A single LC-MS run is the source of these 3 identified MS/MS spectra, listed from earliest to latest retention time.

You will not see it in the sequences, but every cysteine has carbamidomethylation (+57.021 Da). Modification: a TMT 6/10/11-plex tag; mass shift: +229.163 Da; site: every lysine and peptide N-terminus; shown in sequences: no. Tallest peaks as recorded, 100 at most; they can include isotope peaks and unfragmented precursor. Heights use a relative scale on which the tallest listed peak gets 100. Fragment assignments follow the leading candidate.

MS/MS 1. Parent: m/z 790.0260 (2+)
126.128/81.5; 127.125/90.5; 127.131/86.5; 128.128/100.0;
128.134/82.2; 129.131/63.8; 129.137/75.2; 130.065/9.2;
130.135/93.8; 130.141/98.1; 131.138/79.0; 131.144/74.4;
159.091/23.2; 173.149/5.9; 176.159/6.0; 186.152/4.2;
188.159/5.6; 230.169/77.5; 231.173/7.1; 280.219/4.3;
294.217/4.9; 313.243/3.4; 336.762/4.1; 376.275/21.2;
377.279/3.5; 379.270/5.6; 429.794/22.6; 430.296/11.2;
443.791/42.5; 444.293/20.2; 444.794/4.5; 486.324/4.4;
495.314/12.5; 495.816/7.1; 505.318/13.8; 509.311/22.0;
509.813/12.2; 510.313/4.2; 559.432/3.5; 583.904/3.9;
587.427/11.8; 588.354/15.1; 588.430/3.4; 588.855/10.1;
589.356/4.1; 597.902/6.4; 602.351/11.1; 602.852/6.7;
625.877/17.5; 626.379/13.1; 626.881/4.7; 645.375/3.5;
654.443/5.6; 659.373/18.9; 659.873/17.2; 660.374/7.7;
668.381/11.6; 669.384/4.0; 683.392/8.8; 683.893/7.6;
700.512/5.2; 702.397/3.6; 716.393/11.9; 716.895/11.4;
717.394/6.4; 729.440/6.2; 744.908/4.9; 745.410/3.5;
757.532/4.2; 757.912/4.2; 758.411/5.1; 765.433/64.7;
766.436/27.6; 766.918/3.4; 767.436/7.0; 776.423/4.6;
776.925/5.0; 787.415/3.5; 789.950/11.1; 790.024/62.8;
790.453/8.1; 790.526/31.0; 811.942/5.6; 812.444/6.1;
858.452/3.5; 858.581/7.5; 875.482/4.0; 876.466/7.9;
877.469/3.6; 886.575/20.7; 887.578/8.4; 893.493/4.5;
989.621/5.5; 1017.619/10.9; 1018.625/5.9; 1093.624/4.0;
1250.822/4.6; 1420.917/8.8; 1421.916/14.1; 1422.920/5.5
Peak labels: reporter ion 128.128, reporter ion 130.141, reporter ion 130.135, reporter ion 127.125, reporter ion 127.131, reporter ion 128.134, reporter ion 126.128, reporter ion 131.138, intact tag 230.169, reporter ion 129.137, reporter ion 131.144, reporter ion 129.131, p^2+ 790.024, p^2+ iso1 790.526, intact tag iso1 231.173, b8^2+ 597.902, b9^2+ 654.443, y10 1250.822
Call: VGLKAPGIIPR
Est. probability: 90%
Modified residues: only the fixed ones
Chemical formula: C68[13C]8H133N17[15N]2O16
Taxon: Mus musculus
Likely co-fragmented peptide: KLGEMWNNTAADDKQPYEK, charge 4, m/z 789.43; its peaks: y1 376.275, y2 505.318, y3 668.381, b2 700.512, b3 757.532, y4 765.433, b4 886.575, y5 893.493, b5 1017.619

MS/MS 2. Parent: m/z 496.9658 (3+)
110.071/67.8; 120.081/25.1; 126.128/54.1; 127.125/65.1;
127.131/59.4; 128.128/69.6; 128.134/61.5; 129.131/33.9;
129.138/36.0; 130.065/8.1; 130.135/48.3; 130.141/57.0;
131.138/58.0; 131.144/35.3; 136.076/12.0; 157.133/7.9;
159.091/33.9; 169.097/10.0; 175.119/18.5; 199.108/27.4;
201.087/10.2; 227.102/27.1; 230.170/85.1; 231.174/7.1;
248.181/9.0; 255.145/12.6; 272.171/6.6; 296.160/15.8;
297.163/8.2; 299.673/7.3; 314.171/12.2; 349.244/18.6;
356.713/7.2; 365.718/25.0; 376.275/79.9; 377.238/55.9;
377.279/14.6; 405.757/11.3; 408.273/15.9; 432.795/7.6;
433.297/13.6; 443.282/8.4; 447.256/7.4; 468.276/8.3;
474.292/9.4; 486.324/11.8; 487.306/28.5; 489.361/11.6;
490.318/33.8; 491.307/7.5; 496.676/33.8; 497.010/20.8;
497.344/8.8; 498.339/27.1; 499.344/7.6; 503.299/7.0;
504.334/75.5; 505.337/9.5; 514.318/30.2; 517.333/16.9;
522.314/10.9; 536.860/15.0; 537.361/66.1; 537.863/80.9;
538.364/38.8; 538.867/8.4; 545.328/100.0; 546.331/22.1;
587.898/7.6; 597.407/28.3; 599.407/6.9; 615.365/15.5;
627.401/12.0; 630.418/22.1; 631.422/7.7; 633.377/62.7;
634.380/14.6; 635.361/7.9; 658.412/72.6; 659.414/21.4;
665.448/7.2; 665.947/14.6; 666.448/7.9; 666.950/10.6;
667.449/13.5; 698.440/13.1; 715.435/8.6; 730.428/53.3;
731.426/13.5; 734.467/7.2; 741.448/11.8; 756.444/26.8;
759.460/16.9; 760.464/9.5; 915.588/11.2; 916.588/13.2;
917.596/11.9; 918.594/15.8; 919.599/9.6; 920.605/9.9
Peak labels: b3 545.328, intact tag 230.170, y1 376.275, y2 504.334, b4 658.412, reporter ion 128.128, reporter ion 127.125, y3 633.377, reporter ion 128.134, reporter ion 127.131, reporter ion 131.138, reporter ion 130.141, b1 377.238, reporter ion 126.128, y4 730.428, reporter ion 130.135, reporter ion 129.138, reporter ion 131.144, reporter ion 129.131, y2-NH3 487.306, immonium F 120.081, y4^2+ 365.718, a4 630.418, b3 iso1 546.331, b4 iso1 659.414, a1 349.244, b5 759.460, a3 517.333, y3-H2O 615.365, y1 iso1 377.279, y3 iso1 634.380, y4 iso1 731.426, b5-H2O 741.448, y2-H2O 486.324, y2 iso1 505.337, b5 iso1 760.464, b2 474.292, a4 iso1 631.422, y4-H2O^2+ 356.713, intact tag iso1 231.174
Call: FPALTPEQK
Est. probability: 99%
Modified residues: only the fixed ones
Chemical formula: C64[13C]8H115N13[15N]2O18
Taxon: Mus musculus

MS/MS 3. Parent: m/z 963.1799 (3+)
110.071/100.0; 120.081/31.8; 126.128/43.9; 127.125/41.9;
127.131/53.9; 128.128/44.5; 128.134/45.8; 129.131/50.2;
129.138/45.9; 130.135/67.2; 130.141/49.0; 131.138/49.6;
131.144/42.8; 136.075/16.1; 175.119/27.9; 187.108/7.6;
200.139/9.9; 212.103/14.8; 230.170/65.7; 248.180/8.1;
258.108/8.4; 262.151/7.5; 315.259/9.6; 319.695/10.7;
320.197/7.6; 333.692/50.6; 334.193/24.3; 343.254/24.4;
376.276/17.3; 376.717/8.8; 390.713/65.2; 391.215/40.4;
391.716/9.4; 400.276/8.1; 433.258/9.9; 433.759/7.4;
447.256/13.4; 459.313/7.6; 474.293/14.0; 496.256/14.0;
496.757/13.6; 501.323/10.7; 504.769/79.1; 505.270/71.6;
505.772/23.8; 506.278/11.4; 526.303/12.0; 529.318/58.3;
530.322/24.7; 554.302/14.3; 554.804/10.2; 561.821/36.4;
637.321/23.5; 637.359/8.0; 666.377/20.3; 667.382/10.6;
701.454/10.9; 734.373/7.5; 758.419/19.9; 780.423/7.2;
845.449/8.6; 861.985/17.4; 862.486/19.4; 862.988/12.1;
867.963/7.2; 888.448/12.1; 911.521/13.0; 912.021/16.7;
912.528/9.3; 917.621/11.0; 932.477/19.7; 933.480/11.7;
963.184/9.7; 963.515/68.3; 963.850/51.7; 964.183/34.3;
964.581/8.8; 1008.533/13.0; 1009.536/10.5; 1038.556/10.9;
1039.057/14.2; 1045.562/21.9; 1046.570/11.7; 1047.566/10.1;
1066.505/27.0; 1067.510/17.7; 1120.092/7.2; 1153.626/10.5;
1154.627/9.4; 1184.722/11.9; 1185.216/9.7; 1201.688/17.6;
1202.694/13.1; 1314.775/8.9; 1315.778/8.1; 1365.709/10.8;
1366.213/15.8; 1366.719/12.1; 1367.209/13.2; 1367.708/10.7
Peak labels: reporter ion 130.135, intact tag 230.170, reporter ion 127.131, reporter ion 129.131, reporter ion 131.138, reporter ion 130.141, reporter ion 129.138, reporter ion 128.134, reporter ion 128.128, reporter ion 126.128, reporter ion 131.144, reporter ion 127.125, immonium F 120.081, y1 175.119, b7 1066.505, b1 343.254, y12^2+ iso1 862.486, b7 iso1 1067.510, y12^2+ 861.985, y13^2+ iso1 912.021, immonium Y 136.075, b14^2+ iso1 1039.057, b2 474.293, y13^2+ 911.521, y12^2+ iso2 862.988, b14^2+ 1038.556, y9 1153.626, p^3+ 963.184, a1 315.259, y9 iso1 1154.627, y13^2+ iso2 912.528, b3 637.359, b15^2+ 1120.092, b11^2+ 867.963
Call: LMYGQEDVPKDVLEYVVFER
Est. probability: 99%
Modified residues: only the fixed ones
Chemical formula: C127[13C]8H209N27[15N]2O38S
Taxon: Mus musculus

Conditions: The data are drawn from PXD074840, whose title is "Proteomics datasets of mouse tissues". Biological source: Mus musculus. Tissue lysis in RIPA, acetone precipitation, trypsin digestion, TMT11plex labelling, ZIC-HILIC glycopeptide enrichment; Vanquish Neo nanoLC, Orbitrap Exploris 240, DDA stepped HCD. Sample details: strain: C57BL/6N; sex: male and female mixed in TMT set. Enzyme: trypsin. The instrument in this experiment was Orbitrap Exploris 240; ions were fragmented by HCD.